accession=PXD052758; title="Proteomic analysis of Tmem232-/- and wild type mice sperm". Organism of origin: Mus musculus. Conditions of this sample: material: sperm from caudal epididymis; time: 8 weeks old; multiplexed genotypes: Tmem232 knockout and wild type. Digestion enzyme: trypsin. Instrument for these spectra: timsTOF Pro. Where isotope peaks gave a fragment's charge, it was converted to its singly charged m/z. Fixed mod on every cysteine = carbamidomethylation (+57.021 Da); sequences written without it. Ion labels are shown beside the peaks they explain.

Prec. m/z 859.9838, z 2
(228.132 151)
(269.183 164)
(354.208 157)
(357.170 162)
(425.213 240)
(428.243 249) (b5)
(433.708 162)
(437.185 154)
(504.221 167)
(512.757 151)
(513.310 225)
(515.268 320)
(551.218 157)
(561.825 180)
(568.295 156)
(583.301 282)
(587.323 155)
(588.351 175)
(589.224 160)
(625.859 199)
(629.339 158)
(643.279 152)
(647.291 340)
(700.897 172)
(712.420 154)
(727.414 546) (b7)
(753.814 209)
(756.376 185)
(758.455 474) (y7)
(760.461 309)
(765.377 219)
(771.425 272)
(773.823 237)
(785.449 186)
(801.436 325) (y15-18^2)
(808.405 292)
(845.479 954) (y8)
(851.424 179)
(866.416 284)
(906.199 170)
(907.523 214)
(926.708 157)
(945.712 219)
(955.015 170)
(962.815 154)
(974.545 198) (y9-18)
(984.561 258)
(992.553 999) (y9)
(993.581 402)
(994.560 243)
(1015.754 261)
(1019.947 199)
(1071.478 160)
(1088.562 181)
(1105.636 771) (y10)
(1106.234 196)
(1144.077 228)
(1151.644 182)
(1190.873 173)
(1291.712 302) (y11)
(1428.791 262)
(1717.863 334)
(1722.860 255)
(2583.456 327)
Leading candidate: VVTGAWLFSGSLNLVR (probable, 90%)
Monoisotopic mass: 1717.9515 Da
Precursor error: +0.9 ppm
Matched intensity: 29%
Protein match: Polyunsaturated fatty acid lipoxygenase ALOX12 (Alox12, P39655)
Location: 8-23
Taxon: Mus musculus
Order taken from the database: V1-A5, G10-R16